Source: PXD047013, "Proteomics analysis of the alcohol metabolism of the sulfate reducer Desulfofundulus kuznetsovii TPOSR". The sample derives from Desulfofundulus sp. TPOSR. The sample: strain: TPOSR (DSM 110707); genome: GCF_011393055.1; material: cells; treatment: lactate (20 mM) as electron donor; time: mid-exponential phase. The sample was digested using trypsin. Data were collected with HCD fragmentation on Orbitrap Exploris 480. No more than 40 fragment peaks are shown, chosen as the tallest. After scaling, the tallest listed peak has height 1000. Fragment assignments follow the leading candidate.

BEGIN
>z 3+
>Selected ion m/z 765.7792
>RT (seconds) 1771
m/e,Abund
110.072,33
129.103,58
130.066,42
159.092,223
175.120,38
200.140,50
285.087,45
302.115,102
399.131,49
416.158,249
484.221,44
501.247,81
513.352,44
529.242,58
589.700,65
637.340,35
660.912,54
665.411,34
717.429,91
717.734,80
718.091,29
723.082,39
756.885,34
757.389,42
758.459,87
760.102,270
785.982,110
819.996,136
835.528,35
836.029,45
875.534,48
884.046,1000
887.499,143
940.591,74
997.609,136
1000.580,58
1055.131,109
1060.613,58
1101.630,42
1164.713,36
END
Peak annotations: 884.05: y16++, 760.10: precursor-NH3+++, 416.16: b3, 159.09: imm(W), 997.61: y18++, 785.98: y14++, 1055.13: y19++, 302.12: b2, 501.25: a4, 940.59: y17++, 129.10: y1-H2O, 529.24: b4, 660.91: y12++, 200.14: y3-NH3++, 399.13: b3-NH3, 875.53: y16-NH3++, 513.35: y4, 1164.71: y11, 665.41: y18+++, 110.07: imm(H)
Best match: WDNLPVHLRPEAGALLPLRK, 90%
Mods: none
Molecular formula: C106H171N31O26
Error: +6.4 ppm
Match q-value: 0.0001
Protein match: 3-isopropylmalate dehydrogenase (leuB, A0A1M6E4N2)